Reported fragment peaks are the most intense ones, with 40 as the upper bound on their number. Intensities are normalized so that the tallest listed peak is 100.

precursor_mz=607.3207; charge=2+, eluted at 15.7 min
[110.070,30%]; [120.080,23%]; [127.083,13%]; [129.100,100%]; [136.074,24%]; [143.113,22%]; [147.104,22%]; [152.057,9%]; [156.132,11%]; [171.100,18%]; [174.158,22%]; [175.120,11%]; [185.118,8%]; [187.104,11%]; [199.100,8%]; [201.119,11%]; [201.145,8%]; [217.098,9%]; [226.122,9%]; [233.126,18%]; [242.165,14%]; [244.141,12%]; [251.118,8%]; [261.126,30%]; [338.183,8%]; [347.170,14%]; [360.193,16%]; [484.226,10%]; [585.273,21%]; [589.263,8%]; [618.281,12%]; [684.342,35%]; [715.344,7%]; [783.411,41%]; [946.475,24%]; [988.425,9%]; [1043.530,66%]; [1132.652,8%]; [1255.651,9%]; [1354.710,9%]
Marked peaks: 110.070 -> imm(H), 136.074 -> imm(Y), 175.120 -> y1, 338.183 -> int(VTH), 347.170 -> y3, 360.193 -> int(PYV), 484.226 -> y4, 585.273 -> y5, 684.342 -> y6, 783.411 -> y7, 946.475 -> y8, 1043.530 -> y9
Proposed peptides: {"GIPYVVTHDGR": "99%"}
Modifications: none
Calculated mass: 1212.6251 Da
Backbone bonds with an ion: 8 of 10
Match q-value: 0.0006
Observed mass: 1212.627 Da
Stretches of unproven order: G1-I2, D9-G10

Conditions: The protease used was trypsin.